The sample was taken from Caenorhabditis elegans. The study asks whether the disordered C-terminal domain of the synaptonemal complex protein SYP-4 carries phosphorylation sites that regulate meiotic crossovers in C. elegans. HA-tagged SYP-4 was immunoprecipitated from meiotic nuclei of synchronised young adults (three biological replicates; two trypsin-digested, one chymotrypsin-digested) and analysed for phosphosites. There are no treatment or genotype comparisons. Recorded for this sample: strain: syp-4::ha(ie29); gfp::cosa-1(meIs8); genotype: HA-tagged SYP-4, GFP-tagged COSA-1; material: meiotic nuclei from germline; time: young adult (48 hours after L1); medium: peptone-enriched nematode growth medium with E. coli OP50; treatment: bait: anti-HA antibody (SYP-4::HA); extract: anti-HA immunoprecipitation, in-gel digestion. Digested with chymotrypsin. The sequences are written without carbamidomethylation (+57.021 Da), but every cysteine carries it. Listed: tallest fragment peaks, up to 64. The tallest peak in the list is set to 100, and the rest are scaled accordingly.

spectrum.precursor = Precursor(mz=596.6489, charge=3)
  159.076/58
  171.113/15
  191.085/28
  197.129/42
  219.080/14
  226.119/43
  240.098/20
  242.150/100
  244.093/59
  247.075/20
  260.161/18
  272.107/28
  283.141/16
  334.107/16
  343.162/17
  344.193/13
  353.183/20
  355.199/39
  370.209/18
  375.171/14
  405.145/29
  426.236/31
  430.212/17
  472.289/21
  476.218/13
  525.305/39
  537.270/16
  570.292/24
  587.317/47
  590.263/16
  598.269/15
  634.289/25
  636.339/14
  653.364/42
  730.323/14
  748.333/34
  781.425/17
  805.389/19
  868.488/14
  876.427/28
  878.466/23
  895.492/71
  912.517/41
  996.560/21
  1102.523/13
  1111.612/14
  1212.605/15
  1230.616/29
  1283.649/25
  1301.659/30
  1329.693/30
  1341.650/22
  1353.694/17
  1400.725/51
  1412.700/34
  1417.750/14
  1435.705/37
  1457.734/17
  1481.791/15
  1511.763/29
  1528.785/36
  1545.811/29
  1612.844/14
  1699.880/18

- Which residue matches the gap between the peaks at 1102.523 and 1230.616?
  Between the peaks lies a gap of 128.093, matching lysine (K), for which the residue mass is 128.095.

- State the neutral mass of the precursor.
  1786.925 Da, the result of (m/z minus 1.00728) times 3.

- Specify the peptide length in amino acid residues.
  The peptide is 16 residues long.

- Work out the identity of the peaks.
  159.076 is b2, 242.150 is y2-H2O, 260.161 is y2, 272.107 is b3-H2O, 334.107 is internal-SMD, 344.193 is internal-KTN, 355.199 is internal-KPE, 370.209 is y3-H2O, 375.171 is internal-MDK, 405.145 is b4, 426.236 is internal-PEKA, 472.289 is internal-KTNK, 476.218 is internal-MDKT, 525.305 is internal-PEKAV, 634.289 is b6, 653.364 is internal-PEKAVQ, 730.323 is b7-H2O, 748.333 is b7, 876.427 is b8, 895.492 is y8-NH3, 912.517 is y8, 1102.523 is b10, 1212.605 is b11-H2O, 1230.616 is b11, 1283.649 is b12-H2O, 1301.659 is b12, 1400.725 is b13, 1481.791 is y13-NH3, 1511.763 is b14-NH3, 1528.785 is b14, 1612.844 is y14-NH3, 1699.880 is y15-NH3

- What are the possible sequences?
  ASMDKTNKPEKAVQQL (0.99)